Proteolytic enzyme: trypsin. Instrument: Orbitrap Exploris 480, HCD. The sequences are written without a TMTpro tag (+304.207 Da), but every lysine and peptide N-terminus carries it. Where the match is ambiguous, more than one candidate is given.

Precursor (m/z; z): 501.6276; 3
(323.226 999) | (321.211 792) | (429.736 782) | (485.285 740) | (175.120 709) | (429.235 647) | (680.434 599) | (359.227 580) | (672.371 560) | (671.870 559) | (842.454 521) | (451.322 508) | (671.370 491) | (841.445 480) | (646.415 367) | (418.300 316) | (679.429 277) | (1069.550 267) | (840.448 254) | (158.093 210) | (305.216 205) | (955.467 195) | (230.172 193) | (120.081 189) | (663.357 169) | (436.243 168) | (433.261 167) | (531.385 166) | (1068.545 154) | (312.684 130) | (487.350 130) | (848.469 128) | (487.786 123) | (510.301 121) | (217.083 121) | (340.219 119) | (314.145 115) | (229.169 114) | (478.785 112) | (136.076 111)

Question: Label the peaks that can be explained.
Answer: {"y1": 175.120, "y4": 485.285, "y7^2": 429.235, "b1": 418.300, "b2": 531.385, "b3": 646.415, "y1-NH3": 158.093, "y5-NH3^2": 312.684, "y8-NH3": 955.467, "y9-NH3": 1068.545, "whole tag": 305.216}

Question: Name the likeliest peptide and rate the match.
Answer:
- LLDSERPVNR | near certain